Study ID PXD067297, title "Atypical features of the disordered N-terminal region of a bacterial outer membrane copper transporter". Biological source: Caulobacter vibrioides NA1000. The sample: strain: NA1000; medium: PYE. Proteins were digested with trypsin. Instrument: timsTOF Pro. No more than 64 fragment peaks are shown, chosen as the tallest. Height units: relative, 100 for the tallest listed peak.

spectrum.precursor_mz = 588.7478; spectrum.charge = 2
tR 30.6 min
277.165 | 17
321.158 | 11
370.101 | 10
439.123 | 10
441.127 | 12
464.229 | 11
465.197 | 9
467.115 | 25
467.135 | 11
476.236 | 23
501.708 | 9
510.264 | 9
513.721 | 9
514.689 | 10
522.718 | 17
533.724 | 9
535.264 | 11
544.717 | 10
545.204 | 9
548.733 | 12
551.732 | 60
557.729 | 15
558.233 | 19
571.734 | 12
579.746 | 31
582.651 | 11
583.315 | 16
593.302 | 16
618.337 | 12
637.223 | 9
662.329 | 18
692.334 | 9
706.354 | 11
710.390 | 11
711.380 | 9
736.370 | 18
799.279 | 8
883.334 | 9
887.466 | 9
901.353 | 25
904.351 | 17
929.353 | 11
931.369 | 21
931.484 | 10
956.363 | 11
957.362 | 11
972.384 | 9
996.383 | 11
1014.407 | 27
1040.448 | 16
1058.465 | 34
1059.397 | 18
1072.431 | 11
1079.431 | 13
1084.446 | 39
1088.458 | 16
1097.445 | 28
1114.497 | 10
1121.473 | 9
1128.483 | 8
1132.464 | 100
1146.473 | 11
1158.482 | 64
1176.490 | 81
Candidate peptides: no reliable match
Precursor neutral mass: 1175.481 Da